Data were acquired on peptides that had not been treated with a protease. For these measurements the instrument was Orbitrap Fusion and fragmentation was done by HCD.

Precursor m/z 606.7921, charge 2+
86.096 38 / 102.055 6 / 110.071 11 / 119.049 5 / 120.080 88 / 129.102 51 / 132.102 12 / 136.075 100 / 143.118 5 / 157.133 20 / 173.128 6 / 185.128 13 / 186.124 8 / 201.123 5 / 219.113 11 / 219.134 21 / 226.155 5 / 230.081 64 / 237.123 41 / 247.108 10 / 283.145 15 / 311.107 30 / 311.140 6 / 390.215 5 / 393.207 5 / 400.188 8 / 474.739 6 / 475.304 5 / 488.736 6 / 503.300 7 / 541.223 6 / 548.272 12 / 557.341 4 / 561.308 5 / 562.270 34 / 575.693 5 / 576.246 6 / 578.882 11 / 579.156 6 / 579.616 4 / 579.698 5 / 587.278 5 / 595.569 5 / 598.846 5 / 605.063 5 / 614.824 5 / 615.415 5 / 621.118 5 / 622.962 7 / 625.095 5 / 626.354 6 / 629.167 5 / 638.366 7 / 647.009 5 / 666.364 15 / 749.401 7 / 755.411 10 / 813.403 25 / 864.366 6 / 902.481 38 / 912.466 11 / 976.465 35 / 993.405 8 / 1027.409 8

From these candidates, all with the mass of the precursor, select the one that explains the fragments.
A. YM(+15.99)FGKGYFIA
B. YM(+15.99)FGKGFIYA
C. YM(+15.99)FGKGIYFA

Choice C (YM(+15.99)FGKGIYFA).

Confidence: 0.99
What each peak is:
86.10: L/I immonium
120.08: F immonium
136.08: Y immonium
186.12: int GK
219.11: y2-H2O+
237.12: y2+
247.11: b2-CH4SO+
283.15: int YF-CO
311.11: b2+
311.14: int YF
390.22: int FGKG
400.19: y3+
488.74: b8++
562.27: b9++
749.40: b7-CH4SO+
755.41: y7+
813.40: b7+
902.48: y8+
912.47: b8-CH4SO+
976.47: b8+